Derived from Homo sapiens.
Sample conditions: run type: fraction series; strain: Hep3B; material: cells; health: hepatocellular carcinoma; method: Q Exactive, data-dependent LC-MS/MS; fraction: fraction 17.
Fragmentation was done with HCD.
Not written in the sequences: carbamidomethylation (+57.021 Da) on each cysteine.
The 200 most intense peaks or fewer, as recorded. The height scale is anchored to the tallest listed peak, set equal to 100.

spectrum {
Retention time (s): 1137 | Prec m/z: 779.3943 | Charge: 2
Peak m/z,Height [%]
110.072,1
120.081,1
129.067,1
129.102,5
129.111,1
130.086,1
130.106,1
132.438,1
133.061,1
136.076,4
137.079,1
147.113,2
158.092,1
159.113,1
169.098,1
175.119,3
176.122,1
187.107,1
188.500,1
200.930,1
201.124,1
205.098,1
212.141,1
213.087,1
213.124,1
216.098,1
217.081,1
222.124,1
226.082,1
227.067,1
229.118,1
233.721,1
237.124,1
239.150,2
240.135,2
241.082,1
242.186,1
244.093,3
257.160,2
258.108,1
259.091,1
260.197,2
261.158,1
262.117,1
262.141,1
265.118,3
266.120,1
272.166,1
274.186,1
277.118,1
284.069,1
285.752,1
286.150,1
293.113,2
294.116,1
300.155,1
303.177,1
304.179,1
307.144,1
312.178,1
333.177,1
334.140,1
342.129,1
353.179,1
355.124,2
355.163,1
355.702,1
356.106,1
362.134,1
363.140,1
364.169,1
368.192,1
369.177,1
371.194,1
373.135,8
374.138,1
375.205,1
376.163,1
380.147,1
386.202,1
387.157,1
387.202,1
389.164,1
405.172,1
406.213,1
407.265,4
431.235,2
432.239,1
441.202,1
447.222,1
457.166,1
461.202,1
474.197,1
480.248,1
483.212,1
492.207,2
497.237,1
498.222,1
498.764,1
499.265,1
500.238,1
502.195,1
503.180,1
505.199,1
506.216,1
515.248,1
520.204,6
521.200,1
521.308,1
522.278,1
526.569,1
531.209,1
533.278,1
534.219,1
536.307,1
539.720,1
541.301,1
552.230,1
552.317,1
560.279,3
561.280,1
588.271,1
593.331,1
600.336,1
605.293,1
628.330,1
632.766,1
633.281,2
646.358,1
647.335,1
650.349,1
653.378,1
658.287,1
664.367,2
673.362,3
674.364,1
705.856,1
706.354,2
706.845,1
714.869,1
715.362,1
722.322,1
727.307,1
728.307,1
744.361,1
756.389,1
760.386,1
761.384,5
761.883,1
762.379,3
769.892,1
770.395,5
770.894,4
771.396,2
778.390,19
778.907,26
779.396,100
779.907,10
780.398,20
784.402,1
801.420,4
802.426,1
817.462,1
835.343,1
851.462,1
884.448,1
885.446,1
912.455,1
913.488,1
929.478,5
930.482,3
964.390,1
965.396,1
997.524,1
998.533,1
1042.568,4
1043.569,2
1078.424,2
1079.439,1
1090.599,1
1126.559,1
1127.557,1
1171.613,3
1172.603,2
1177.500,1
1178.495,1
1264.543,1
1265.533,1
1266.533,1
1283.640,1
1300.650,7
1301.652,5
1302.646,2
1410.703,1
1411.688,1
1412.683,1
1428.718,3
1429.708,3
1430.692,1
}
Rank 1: KQEELQQLEQQR as its M+1 isotope
Probability: 90%
Molecular formula: C64H109N21O24
Theoretical neutral mass: 1555.7954 Da
Intensity explained: 30%
Cleavages seen: 11 of 11
Residues the ladder does not order: none
What each peak is: 158.092 -> y1-17; 175.119 -> y1; 176.122 -> y1 isotope; 239.150 -> b2-18; 240.135 -> b2-17; 241.082 -> internal EE-18; 257.160 -> b2; 258.108 -> internal QE; 259.091 -> internal EE; 286.150 -> y2-17; 303.177 -> y2; 304.179 -> y2 isotope; 353.179 -> internal ELQ-18; 368.192 -> b3-18; 369.177 -> b3-17; 371.194 -> internal ELQ; 386.202 -> b3; 387.202 -> b3 isotope; 431.235 -> y3; 432.239 -> y3 isotope; 497.237 -> b4-18; 498.222 -> b4-17; 500.238 -> internal QEEL; 515.248 -> b4; 560.279 -> y4; 561.280 -> y4 isotope; 600.336 -> a5; 628.330 -> b5; 673.362 -> y5; 674.364 -> y5 isotope; 705.856 -> y11-18^2+; 706.354 -> y11-18^2+ isotope; 756.389 -> b6; 769.892 -> p-18^2+; 770.395 -> p-17^2+; 770.894 -> p-17^2+ isotope; 771.396 -> p-17^2+ 2nd isotope; 778.907 -> p^2+; 784.402 -> y6-17; 801.420 -> y6; 802.426 -> y6 isotope; 884.448 -> b7; 885.446 -> b7 isotope; 912.455 -> y7-17; 929.478 -> y7; 930.482 -> y7 isotope; 997.524 -> b8; 998.533 -> b8 isotope; 1042.568 -> y8; 1043.569 -> y8 isotope; 1171.613 -> y9; 1300.650 -> y10; 1301.652 -> y10 isotope; 1302.646 -> y10 2nd isotope; 1410.703 -> y11-18; 1411.688 -> y11-17; 1412.683 -> y11-17 isotope; 1428.718 -> y11